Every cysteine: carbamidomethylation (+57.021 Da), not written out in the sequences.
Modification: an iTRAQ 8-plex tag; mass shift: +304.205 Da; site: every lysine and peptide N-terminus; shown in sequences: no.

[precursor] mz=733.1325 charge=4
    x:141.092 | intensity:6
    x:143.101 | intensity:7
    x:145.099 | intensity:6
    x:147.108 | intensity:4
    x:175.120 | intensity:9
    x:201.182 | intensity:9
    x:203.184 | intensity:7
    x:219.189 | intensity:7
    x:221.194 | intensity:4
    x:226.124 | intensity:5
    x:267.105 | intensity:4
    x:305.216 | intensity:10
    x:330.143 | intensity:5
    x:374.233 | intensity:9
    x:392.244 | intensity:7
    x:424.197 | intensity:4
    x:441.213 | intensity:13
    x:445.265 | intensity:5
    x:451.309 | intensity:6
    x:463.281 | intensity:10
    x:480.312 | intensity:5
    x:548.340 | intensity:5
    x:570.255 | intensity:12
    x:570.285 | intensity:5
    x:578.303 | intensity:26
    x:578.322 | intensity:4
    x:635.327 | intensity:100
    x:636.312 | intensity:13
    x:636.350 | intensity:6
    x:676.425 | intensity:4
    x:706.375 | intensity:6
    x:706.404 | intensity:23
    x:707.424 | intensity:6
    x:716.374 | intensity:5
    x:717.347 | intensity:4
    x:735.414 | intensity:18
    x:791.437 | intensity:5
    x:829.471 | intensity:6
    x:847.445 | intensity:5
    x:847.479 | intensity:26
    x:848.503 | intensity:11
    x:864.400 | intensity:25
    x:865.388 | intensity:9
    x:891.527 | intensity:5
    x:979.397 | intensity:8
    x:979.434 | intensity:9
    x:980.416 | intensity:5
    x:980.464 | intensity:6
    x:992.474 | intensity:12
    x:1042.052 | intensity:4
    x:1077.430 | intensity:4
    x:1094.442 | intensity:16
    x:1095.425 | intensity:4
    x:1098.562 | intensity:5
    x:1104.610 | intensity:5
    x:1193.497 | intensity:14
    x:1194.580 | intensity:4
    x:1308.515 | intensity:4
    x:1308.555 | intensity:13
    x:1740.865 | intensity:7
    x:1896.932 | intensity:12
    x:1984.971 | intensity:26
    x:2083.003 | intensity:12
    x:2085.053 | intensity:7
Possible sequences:
1. SADGVIVSGVKDVDDFFEHER (confidence 99%)
Modifications: only the fixed ones | Chemical formula: C115[13C]14H201N33[15N]2O42 | Theoretical neutral mass: 2928.5079 Da | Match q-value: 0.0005 | Source protein: Sorting nexin-6 (Snx6, Q6P8X1)
Annotated peaks: 175.120 y1, 392.244 b1, 424.197 y3-NH3, 441.213 y3, 445.265 b2-H2O, 463.281 b2, 570.255 y4, 578.303 b3, 635.327 b4, 676.425 internal SGVK, 716.374 b5-H2O, 829.471 b6-H2O, 847.479 b6, 864.400 y6, 979.434 y7, 992.474 y14^2+, 1077.430 y8-NH3, 1094.442 y8, 1098.562 y16^2+, 1308.555 y10, 1740.865 y11, 1896.932 y13, 2083.003 y15

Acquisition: Source species: Mus musculus. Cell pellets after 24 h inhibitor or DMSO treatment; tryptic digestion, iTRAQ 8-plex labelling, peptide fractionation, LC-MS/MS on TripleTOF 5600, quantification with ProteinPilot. Enzyme used for proteolysis: trypsin. Recorded on TripleTOF 5600.